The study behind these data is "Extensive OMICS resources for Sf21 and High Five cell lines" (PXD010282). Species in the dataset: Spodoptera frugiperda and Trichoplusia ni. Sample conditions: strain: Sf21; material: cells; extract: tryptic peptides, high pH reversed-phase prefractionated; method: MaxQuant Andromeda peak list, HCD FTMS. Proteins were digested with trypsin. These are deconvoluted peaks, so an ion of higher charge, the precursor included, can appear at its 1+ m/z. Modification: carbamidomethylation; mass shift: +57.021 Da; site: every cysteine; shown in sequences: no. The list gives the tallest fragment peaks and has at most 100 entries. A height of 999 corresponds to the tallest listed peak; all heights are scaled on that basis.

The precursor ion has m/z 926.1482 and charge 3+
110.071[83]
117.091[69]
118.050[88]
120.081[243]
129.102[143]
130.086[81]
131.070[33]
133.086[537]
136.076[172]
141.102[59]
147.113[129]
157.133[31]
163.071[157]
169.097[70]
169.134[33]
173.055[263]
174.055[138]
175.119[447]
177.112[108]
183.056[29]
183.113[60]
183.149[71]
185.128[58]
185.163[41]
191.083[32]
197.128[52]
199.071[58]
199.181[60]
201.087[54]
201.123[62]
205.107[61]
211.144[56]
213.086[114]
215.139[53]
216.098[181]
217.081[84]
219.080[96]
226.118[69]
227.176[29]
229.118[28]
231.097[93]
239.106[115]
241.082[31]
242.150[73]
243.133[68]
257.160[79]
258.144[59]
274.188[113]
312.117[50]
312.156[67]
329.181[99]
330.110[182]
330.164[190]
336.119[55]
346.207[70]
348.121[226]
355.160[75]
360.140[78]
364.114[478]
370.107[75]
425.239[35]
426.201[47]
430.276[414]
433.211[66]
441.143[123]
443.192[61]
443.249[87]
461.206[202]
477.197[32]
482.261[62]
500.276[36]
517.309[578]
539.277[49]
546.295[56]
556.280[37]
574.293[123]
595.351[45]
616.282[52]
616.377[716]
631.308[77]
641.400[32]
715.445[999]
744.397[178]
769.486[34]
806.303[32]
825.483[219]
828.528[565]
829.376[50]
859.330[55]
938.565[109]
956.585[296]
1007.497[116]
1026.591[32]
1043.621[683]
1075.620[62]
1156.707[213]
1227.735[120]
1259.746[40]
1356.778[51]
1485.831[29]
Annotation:
  157.133 int AL-CO
  175.119 y1
  183.113 int LS-H2O
  185.128 int AL
  191.083 a2
  199.071 int SE-H2O
  199.181 int LL-CO
  201.087 int EA
  201.123 int LS
  213.086 int ET-H2O
  215.139 int EL-CO
  216.098 int SQ
  217.081 int SE
  219.080 b2
  227.176 int LL
  231.097 int ET
  242.150 int QL
  243.133 int EL
  257.160 y2-NH3
  258.144 int GLS
  274.188 y2
  312.156 int SEL-H2O
  329.181 int LSQ
  330.110 b3-H2O
  330.164 int SEL
  348.121 b3
  360.140 int ETE
  430.276 y4
  433.211 a4
  443.192 b4-H2O
  443.249 int SELL
  461.206 b4
  500.276 y5-NH3
  517.309 y5
  546.295 a5
  556.280 b5-H2O
  574.293 b5
  616.377 y6
  631.308 b6
  715.445 y7
  744.397 b7
  828.528 y8
  938.565 y9-H2O
  956.585 y9
  1026.591 y10-NH3
  1043.621 y10
  1156.707 y11
  1227.735 y12
  1356.778 y13
  1485.831 y14
Interpretation: MSELLGLSETETEEALSQLVVSGVVR
Assignment confidence: 0.99
Modifications: none
Theoretical neutral mass: 2775.4212 Da
Matched intensity: 64%
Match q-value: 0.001
Precursor neutral mass: 2775.423 Da
Residues whose order the peaks leave open: M1-S2, S8-T12, G23-V24